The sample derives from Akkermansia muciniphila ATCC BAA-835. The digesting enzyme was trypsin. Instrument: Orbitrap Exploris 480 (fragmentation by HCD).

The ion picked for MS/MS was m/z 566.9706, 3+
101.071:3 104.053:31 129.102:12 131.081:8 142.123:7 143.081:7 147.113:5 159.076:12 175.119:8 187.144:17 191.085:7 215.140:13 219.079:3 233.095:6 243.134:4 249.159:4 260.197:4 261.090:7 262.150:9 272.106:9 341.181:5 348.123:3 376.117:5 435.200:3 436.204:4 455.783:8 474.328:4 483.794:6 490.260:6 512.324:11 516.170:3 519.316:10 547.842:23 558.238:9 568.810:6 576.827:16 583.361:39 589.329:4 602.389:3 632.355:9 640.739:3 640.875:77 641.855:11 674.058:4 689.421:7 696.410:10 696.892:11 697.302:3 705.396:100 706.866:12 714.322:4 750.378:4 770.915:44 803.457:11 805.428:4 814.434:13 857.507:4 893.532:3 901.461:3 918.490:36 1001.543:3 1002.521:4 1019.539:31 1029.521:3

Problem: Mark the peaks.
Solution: y13 2+ (705.40), y12 2+ (640.88), y14 2+ (770.92), y11 2+ (583.36), Imm-M (104.05), y10 2+ (547.84), y15 2+ (814.43), b2 (159.08), y1-H2O (129.10), y9 2+ (512.32), b3-H2O (272.11), y12-NH3 2+ (632.36), a2 (131.08), y8 2+ (455.78), internal-AA (143.08), internal-SM-CO (191.09), internal-ME (261.09), internal-ME-CO (233.10), y1 (147.11), internal-MED (376.12), y15-H2O 2+ (805.43), internal-SM (219.08), y8-NH3 (893.53), internal-SME (348.12), b5-H2O (516.17)

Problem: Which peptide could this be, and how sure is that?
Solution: ASMEDAALSAPRPVRK - 99%

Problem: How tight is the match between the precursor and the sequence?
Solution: Calculation gives m/z 566.9700, hence an error of +1.0 ppm.

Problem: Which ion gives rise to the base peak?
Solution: At m/z 705.396: y13 2+, corresponding to the last 13 residues (EDAALSAPRPVRK), charge 2+.

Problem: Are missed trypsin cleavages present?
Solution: missed=1; after R15.

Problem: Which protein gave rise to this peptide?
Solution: Cell divisionFtsK/SpoIIIE (Amuc_2076, B2UPB4), residues 204 to 219.